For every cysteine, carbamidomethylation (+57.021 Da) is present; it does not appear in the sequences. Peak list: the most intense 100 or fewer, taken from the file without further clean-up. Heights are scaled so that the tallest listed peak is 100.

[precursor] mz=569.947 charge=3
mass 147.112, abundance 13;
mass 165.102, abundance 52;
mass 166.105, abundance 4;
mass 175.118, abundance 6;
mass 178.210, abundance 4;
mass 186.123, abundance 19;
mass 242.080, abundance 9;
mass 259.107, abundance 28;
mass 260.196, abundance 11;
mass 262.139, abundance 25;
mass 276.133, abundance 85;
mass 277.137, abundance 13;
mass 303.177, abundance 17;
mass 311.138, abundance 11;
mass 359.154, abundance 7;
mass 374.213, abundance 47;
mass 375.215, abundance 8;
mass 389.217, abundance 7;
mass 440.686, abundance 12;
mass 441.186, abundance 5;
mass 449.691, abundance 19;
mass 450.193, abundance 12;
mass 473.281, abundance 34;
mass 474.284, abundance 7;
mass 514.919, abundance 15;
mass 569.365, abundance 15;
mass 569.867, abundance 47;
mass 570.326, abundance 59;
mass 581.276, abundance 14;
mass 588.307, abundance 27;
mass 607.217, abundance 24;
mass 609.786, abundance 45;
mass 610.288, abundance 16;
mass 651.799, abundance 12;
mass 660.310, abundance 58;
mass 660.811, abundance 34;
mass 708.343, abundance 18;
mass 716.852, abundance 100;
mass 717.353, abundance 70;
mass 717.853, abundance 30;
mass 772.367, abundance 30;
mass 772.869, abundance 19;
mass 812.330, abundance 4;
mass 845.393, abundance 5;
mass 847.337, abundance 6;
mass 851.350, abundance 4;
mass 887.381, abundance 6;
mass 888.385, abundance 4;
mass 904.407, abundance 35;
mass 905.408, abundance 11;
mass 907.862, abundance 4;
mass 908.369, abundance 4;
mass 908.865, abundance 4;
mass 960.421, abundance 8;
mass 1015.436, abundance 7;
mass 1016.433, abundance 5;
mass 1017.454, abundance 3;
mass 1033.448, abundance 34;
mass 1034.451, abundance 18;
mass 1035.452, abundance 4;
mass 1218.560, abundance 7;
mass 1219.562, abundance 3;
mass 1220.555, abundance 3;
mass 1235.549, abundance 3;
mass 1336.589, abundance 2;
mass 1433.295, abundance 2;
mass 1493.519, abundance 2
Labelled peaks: 175.118 -> y1 +R, 303.177 -> y3 +AG, 374.213 -> y4 +A, 473.281 -> y5 +V, 588.307 -> y6 +D, 904.407 -> y9 +NSD, 1033.448 -> y10 +E, 581.276 -> y11^2 +K, 1218.560 -> y12 +G, 609.786 -> y12^2, 660.310 -> y13^2 +T, 716.852 -> y14^2 +L, 276.133 -> b2 +FQ, 389.217 -> b3 +L, 1235.549 -> b11, 887.381 -> y9-NH3, 1015.436 -> y10-H2O, 651.799 -> y13-NH3^2, 708.343 -> y14-NH3^2, 259.107 -> b2-NH3, 186.123 -> int GK, 277.137 -> b2 isotope, 375.215 -> y4 isotope, 474.284 -> y5 isotope, 610.288 -> y12^2 isotope, 660.811 -> y13^2 isotope, 717.353 -> y14^2 isotope, 717.853 -> y14^2 2nd isotope, 888.385 -> y9-NH3 isotope, 905.408 -> y9 isotope, 1016.433 -> y10-H2O isotope, 1034.451 -> y10 isotope, 1035.452 -> y10 2nd isotope, 1219.562 -> y12 isotope, 1220.555 -> y12 2nd isotope
Candidate peptides:
* FQLTGKENSDDVAAGR	0.99
Formula: C71H114N22O27
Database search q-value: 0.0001

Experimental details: Material from Mycolicibacterium smegmatis was analysed. Experimental condition: material: cells; genotype: ApeB-FLAG; treatment: anhydrotetracycline induction; dose: 10 ng/mL anhydrotetracycline; time: stationary phase (24 h); medium: Middlebrook 7H9 with 0.2% glycerol and 0.05% Tween 80; extract: anti-FLAG immunoprecipitation eluate. Proteolysis: trypsin. MS instrument: Orbitrap Fusion Lumos | fragmentation: HCD.